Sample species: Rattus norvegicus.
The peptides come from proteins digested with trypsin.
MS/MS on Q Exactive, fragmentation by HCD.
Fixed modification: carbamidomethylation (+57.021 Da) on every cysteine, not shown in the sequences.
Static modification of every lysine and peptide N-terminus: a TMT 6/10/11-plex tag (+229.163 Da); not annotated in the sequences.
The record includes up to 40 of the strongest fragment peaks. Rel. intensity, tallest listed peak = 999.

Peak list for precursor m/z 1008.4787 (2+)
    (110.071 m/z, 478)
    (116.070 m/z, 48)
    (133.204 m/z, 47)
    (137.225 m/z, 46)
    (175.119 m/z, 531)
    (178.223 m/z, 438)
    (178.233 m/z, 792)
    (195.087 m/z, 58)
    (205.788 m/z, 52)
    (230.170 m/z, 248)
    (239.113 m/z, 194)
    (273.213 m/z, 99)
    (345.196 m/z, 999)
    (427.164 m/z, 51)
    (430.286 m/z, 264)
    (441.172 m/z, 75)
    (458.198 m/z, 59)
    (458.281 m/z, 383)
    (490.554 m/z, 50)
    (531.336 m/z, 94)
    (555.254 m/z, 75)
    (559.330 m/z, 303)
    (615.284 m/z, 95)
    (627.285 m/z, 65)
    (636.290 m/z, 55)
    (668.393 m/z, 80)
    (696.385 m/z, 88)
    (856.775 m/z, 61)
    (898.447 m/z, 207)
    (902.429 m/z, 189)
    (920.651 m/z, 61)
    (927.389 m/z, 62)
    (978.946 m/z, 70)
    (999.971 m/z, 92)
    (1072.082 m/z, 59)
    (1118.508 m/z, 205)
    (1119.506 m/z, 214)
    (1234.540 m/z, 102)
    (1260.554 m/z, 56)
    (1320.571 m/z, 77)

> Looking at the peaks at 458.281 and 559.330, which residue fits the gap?
The observed gap, 101.049, agrees with the residue mass of threonine (T), 101.048.

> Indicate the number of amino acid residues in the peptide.
It contains 16 residues.

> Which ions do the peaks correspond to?
175.119,y1 +R
615.284,y5
902.429,y8 +SSL
1118.508,y10 +SE
1320.571,y12 +SD
345.196,b1 +D
458.281,b2 +L
559.330,b3 +T
696.385,b4 +H
898.447,b6 +SD
430.286,a2
531.336,a3
668.393,a4
999.971,parent-NH3 2+
239.113,internal-TH
441.172,internal-THSD
110.071,imm. H
230.170,cleaved tag
1119.506,y10 13C

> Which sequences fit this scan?
DLTHSDSESSLHTSDR
Posterior probability: 99%

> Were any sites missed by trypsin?
Zero missed sites.

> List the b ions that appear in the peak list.
b1, b2, b3, b4 and b6.